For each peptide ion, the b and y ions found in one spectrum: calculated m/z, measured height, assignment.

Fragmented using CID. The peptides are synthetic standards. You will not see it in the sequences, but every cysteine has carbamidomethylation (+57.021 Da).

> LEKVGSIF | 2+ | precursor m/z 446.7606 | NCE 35
166.09 : 30 <y1>
243.13 : 36 <b2>
279.17 : 5 <y2>
364.22 : 8 <b7^2+>
366.20 : 2 <y3>
371.23 : 4 <b3>
423.22 : 9 <y4>
470.30 : 8 <b4>
522.29 : 9 <y5>
527.32 : 4 <b5>
614.35 : 6 <b6>
650.39 : 100 <y6>
727.43 : 51 <b7>
779.43 : 18 <y7>

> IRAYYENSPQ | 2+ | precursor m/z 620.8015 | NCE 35
244.13 : 52 <y2>
270.19 : 7 <b2>
331.16 : 11 <y3>
334.18 : 1 <b5^2+>
341.23 : 4 <b3>
445.20 : 6 <y4>
455.72 : 2 <b7^2+>
499.24 : 5 <b8^2+>
504.29 : 37 <b4>
547.77 : 16 <b9^2+>
564.26 : 18 <y9^2+>
574.25 : 8 <y5>
667.36 : 20 <b5>
737.31 : 10 <y6>
796.40 : 14 <b6>
910.44 : 23 <b7>
971.41 : 8 <y8>
997.47 : 100 <b8>

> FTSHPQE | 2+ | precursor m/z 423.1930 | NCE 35
148.06 : 14 <y1>
249.12 : 44 <b2>
336.16 : 2 <b3>
349.66 : 9 <y6^2+>
373.17 : 41 <y3>
473.21 : 25 <b4>
510.23 : 2 <y4>
597.26 : 100 <y5>
698.31 : 49 <y6>

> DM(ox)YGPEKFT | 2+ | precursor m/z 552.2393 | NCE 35
263.07 : 35 <b2>
267.13 : 28 <y2>
339.68 : 2 <y6^2+>
395.23 : 22 <y3>
419.18 : 13 <b7^2+>
421.21 : 9 <y7^2+>
426.13 : 28 <b3>
483.15 : 46 <b4>
492.71 : 98 <b8^2+>
494.73 : 39 <y8^2+>
524.27 : 54 <y4>
580.21 : 2 <b5>
621.32 : 41 <y5>
678.35 : 57 <y6>
709.25 : 33 <b6>
837.34 : 61 <b7>
841.41 : 76 <y7>
984.41 : 100 <b8>

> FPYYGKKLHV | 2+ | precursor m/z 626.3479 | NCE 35
245.13 : 7 <b2>
255.15 : 8 <y2>
341.22 : 1 <y6^2+>
368.23 : 4 <y3>
408.19 : 18 <b3>
422.76 : 3 <y7^2+>
496.32 : 9 <y4>
499.28 : 1 <b8^2+>
504.29 : 37 <y8^2+>
552.81 : 73 <y9^2+>
567.81 : 100 <b9^2+>
571.26 : 7 <b4>
681.44 : 21 <y6>
756.37 : 6 <b6>
844.50 : 22 <y7>
884.47 : 4 <b7>
997.55 : 7 <b8>
1007.57 : 21 <y8>
1104.62 : 1 <y9>

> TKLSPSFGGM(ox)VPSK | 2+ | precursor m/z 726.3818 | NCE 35
230.15 : 9 <b2>
234.14 : 1 <y2>
331.20 : 16 <y3>
343.23 : 14 <b3>
430.27 : 30 <y4>
511.75 : 6 <y10^2+>
527.32 : 2 <b5>
555.27 : 3 <y11^2+>
577.30 : 2 <y5>
611.81 : 1 <y12^2+>
614.35 : 2 <b6>
634.32 : 3 <y6>
653.33 : 2 <b13^2+>
675.86 : 8 <y13^2+>
691.34 : 13 <y7>
761.42 : 6 <b7>
818.44 : 2 <b8>
838.41 : 6 <y8>
925.44 : 5 <y9>
1022.50 : 100 <y10>
1109.53 : 59 <y11>
1121.57 : 28 <b11>
1222.61 : 46 <y12>
1305.65 : 2 <b13>

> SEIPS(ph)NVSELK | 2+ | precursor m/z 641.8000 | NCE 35
217.08 : 24 <b2>
260.20 : 9 <y2>
288.17 : 2 <y5^2+>
330.17 : 27 <b3>
389.24 : 2 <y3>
427.22 : 2 <b4>
428.69 : 7 <y7^2+>
476.27 : 8 <y4>
477.22 : 38 <y8^2+>
533.76 : 42 <y9^2+>
575.34 : 4 <y5>
594.22 : 5 <b5>
598.28 : 9 <y10^2+>
689.38 : 3 <y6>
708.26 : 2 <b6>
807.33 : 3 <b7>
856.38 : 10 <y7>
894.36 : 3 <b8>
953.43 : 100 <y8>
1023.40 : 1 <b9>
1066.52 : 6 <y9>
1136.49 : 2 <b10>

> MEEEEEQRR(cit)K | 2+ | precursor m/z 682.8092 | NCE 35
261.09 : 10 <b2>
304.20 : 2 <y2>
390.13 : 6 <b3>
423.73 : 2 <y6^2+>
460.30 : 6 <y3>
488.25 : 3 <y7^2+>
519.18 : 3 <b4>
531.21 : 14 <b8^2+>
552.77 : 17 <y8^2+>
588.36 : 100 <y4>
609.76 : 8 <b9^2+>
617.29 : 2 <y9^2+>
648.22 : 4 <b5>
717.40 : 5 <y5>
777.26 : 6 <b6>
846.44 : 8 <y6>
905.32 : 2 <b7>
975.49 : 3 <y7>
1061.42 : 10 <b8>
1218.51 : 9 <b9>

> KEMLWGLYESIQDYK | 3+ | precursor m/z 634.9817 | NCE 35
258.14 : 2 <b2>
310.18 : 28 <y2>
333.68 : 4 <y5^2+>
344.68 : 4 <b5^2+>
373.19 : 2 <b6^2+>
377.19 : 15 <y6^2+>
389.19 : 5 <b3>
425.20 : 51 <y3>
429.73 : 26 <b7^2+>
441.71 : 16 <y7^2+>
502.27 : 31 <b4>
511.26 : 40 <b8^2+>
523.25 : 46 <y8^2+>
553.26 : 93 <y4>
575.78 : 81 <b9^2+>
579.79 : 9 <y9^2+>
608.30 : 10 <y10^2+>
619.30 : 51 <b10^2+>
666.35 : 60 <y5>
675.84 : 18 <b11^2+>
688.35 : 23 <b5>
701.34 : 15 <y11^2+>
739.87 : 59 <b12^2+>
745.37 : 32 <b6>
753.38 : 100 <y6>
757.88 : 4 <y12^2+>
797.38 : 45 <b13^2+>
823.40 : 2 <y13^2+>
858.45 : 83 <b7>
878.92 : 55 <b14^2+>
882.42 : 69 <y7>
887.92 : 2 <y14^2+>
1021.52 : 23 <b8>
1045.48 : 33 <y8>
1150.56 : 13 <b9>
1215.59 : 3 <y10>
1237.59 : 5 <b10>
1350.68 : 1 <b11>

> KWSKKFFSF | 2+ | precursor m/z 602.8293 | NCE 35
253.12 : 13 <y2>
315.18 : 8 <b2>
400.19 : 4 <y3>
402.21 : 6 <b3>
403.24 : 3 <b6^2+>
445.74 : 2 <y7^2+>
476.77 : 26 <b7^2+>
520.29 : 48 <b8^2+>
530.31 : 28 <b4>
538.78 : 100 <y8^2+>
547.26 : 4 <y4>
658.40 : 12 <b5>
675.35 : 19 <y5>
803.45 : 13 <y6>
805.47 : 10 <b6>
890.48 : 64 <y7>
952.54 : 14 <b7>
1039.57 : 3 <b8>
1076.56 : 58 <y8>

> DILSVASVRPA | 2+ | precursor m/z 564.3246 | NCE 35
187.11 : 27 <y2>
229.12 : 4 <b2>
342.20 : 5 <b3>
343.21 : 20 <y3>
429.23 : 4 <b4>
442.28 : 10 <y4>
450.27 : 6 <y9^2+>
471.27 : 45 <b9^2+>
519.80 : 2 <b10^2+>
528.30 : 8 <b5>
529.31 : 16 <y5>
599.34 : 10 <b6>
600.35 : 33 <y6>
686.37 : 6 <b7>
699.41 : 4 <y7>
785.44 : 6 <b8>
786.45 : 9 <y8>
899.53 : 3 <y9>
941.54 : 100 <b9>

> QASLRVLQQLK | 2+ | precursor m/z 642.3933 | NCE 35
200.10 : 4 <b2>
260.20 : 27 <y2>
278.66 : 1 <b5^2+>
287.14 : 2 <b3>
315.20 : 1 <y5^2+>
328.20 : 2 <b6^2+>
364.74 : 2 <y6^2+>
384.74 : 4 <b7^2+>
388.26 : 17 <y3>
400.22 : 2 <b4>
442.79 : 2 <y7^2+>
448.77 : 27 <b8^2+>
499.33 : 36 <y8^2+>
512.80 : 66 <b9^2+>
516.31 : 25 <y4>
542.85 : 26 <y9^2+>
556.32 : 20 <b5>
569.34 : 46 <b10^2+>
578.36 : 17 <y10^2+>
629.40 : 25 <y5>
655.39 : 15 <b6>
728.47 : 24 <y6>
768.47 : 78 <b7>
884.57 : 11 <y7>
896.53 : 100 <b8>
997.65 : 12 <y8>
1024.59 : 93 <b9>
1084.68 : 26 <y9>
1137.67 : 96 <b10>
1155.72 : 18 <y10>

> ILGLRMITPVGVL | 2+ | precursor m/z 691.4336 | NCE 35
288.19 : 1 <y3>
342.71 : 1 <b6^2+>
484.31 : 24 <y5>
547.84 : 3 <b10^2+>
553.38 : 2 <b5>
576.35 : 10 <b11^2+>
578.35 : 3 <y11^2+>
585.36 : 23 <y6>
625.89 : 100 <b12^2+>
634.89 : 3 <y12^2+>
797.51 : 28 <b7>
829.49 : 1 <y8>
898.55 : 34 <b8>
985.59 : 2 <y9>
1094.68 : 8 <b10>
1151.70 : 4 <b11>
1155.69 : 2 <y11>

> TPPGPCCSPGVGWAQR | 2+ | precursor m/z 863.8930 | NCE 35
374.21 : 2 <y3>
617.32 : 6 <y5>
687.81 : 8 <y12^2+>
716.38 : 3 <y6>
764.84 : 100 <y14^2+>
770.30 : 2 <b7>
813.37 : 44 <y15^2+>
870.46 : 9 <y8>
957.49 : 4 <y9>
1110.47 : 4 <b11>
1117.52 : 3 <y10>
1353.57 : 2 <b13>
1374.60 : 4 <y12>
1431.63 : 5 <y13>
1528.68 : 18 <y14>
1552.67 : 1 <b15>